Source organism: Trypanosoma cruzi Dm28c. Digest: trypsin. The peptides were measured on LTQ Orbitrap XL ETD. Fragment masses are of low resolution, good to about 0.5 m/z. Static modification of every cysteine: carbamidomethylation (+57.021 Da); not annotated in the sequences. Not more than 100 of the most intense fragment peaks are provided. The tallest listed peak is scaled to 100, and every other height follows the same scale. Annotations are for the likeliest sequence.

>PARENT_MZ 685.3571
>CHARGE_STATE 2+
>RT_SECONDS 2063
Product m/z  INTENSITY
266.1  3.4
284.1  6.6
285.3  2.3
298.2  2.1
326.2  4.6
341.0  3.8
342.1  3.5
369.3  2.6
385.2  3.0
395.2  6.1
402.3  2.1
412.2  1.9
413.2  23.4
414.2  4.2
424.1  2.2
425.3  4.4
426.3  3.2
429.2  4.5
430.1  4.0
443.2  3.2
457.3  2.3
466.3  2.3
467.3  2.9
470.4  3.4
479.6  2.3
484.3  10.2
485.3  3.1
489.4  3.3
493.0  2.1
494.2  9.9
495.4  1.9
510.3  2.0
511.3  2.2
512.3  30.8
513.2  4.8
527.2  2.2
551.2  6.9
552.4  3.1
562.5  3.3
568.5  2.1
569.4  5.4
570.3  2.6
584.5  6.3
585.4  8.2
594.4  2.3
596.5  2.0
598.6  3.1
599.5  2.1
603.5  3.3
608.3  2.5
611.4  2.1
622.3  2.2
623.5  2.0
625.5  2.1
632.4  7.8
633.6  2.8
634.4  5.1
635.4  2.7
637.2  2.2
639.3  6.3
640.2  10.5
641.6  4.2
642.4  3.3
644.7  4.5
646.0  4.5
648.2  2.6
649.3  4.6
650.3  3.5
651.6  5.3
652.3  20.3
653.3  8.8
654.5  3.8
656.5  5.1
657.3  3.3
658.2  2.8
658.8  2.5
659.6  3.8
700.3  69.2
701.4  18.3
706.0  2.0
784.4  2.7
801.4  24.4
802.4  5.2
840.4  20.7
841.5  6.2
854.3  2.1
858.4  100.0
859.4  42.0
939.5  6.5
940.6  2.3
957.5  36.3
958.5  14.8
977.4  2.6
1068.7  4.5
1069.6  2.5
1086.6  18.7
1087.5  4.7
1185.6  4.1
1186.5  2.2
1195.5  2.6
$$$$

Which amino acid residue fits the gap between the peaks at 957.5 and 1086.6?
The step is 129.1; glutamate (E) has residue mass 129.0 and matches it.

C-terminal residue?
Arginine (R).

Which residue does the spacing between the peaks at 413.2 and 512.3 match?
The distance between the peaks is 99.1, which fits the residue mass of valine (V), 99.1.

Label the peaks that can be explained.
* 402.3 = y3
* 489.4 = y4
* 700.3 = y6
* 801.4 = y7
* 858.4 = y8
* 957.5 = y9
* 1086.6 = y10
* 1185.6 = y11
* 284.1 = b3
* 413.2 = b4
* 512.3 = b5
* 1195.5 = b12
* 585.4 = y5-H2O
* 784.4 = y7-NH3
* 840.4 = y8-H2O
* 939.5 = y9-H2O
* 266.1 = b3-H2O
* 395.2 = b4-H2O
* 494.2 = b5-H2O
* 551.2 = b6-H2O
* 652.3 = b7-H2O
* 484.3 = a5
* 414.2 = b4 isotope
* 495.4 = b5-H2O isotope
* 513.2 = b5 isotope
* 552.4 = b6-H2O isotope
* 653.3 = b7-H2O isotope
* 701.4 = y6 isotope
* 802.4 = y7 isotope
* 841.5 = y8-H2O isotope
* 859.4 = y8 isotope
* 958.5 = y9 isotope
* 1087.5 = y10 isotope
* 1186.5 = y11 isotope

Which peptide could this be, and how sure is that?
SPVEVGTPNSQVR
Certainty: very high

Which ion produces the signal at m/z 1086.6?
The ion at m/z 1086.6 is y10, corresponding to the last 10 residues (EVGTPNSQVR), charge 1+.

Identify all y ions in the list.
y3, y4, y6, y7, y8, y9, y10 and y11.

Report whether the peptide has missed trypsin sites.
It has none.